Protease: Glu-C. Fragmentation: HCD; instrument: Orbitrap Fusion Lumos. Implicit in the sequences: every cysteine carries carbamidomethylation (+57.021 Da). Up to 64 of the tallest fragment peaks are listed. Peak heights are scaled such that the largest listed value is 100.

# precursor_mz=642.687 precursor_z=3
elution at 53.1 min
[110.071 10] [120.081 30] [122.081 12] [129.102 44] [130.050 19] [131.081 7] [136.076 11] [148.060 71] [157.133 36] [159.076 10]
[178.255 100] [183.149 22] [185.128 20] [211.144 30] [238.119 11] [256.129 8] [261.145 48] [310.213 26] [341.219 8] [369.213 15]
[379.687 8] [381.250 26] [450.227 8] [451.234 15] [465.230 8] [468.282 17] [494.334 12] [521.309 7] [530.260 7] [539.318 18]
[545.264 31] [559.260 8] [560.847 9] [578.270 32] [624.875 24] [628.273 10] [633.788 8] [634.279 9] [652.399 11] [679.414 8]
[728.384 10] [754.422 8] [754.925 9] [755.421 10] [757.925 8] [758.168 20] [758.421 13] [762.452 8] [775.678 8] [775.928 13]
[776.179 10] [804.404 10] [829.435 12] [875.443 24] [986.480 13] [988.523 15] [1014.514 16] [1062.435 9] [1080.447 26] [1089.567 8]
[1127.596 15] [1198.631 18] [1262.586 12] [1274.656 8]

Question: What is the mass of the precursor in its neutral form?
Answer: 1925.039 Da, calculated as (m/z − 1.00728) × 3.

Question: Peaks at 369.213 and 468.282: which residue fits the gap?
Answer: Gap: 99.069 | Match: valine (V) | Residue mass: 99.068

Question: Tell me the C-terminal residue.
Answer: Glutamate [E].

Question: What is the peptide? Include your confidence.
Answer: {"ASPLVAIGQTLARQMQLE": "99%"}

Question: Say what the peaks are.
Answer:
| m/z | ion |
|---|---|
| 148.060 | y1 |
| 261.145 | y2 |
| 381.250 | internal-PLVA |
| 310.213 | internal-PLV |
| 875.443 | y7 |
| 130.050 | y1-H2O |
| 539.318 | b6 |
| 468.282 | b5 |
| 988.523 | y8 |
| 369.213 | b4 |
| 494.334 | internal-PLVAI |
| 652.399 | b7 |
| 238.119 | b3-H2O |
| 804.404 | y6 |
| 159.076 | b2 |
| 256.129 | b3 |
| 1089.567 | y9 |
| 341.219 | a4 |
| 1274.656 | y11 |
| 521.309 | b6-H2O |
| 131.081 | a2 |

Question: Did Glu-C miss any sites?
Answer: The peptide contains none.

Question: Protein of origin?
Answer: Ribosome biogenesis protein SLX9 homolog (SLX9, Q9NSI2), residues 208 to 225.